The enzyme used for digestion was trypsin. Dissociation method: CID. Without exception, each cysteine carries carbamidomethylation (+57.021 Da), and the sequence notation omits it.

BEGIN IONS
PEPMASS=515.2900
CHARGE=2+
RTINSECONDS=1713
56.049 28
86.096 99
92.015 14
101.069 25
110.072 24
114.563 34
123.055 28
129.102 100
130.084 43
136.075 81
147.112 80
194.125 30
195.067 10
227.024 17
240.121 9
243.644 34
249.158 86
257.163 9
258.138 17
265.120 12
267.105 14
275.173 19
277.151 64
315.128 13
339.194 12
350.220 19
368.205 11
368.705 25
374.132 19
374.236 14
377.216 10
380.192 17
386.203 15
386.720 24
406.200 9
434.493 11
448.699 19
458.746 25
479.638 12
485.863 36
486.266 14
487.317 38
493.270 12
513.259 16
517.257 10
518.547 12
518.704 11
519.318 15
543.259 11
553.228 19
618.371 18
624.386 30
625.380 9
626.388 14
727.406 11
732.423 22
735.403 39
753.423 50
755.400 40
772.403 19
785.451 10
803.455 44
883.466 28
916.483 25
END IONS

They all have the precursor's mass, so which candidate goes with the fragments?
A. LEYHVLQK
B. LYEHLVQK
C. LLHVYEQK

Answer: B, LYEHLVQK. Count of matched b and y ions: 10 for A, 14 for B and 6 for C.

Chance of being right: 99%
Explained peaks: [(147.11, "y1 +K"), (275.17, "y2 +Q"), (374.24, "y3 +V"), (487.32, "y4 +L"), (624.39, "y5 +H"), (753.42, "y6 +E"), (377.22, "y6++"), (916.48, "y7 +Y"), (458.75, "y7++"), (277.15, "b2 +LY"), (406.20, "b3 +E"), (543.26, "b4 +H"), (755.40, "b6 +LV"), (883.47, "b7 +Q"), (129.10, "y1-H2O"), (130.08, "y1-NH3"), (735.40, "y6-H2O"), (368.21, "y6-H2O++"), (368.71, "y6-NH3++"), (249.16, "a2"), (350.22, "int. HLV"), (380.19, "int. EHL"), (86.10, "imm. L/I"), (101.07, "imm. Q"), (110.07, "imm. H"), (136.08, "imm. Y")]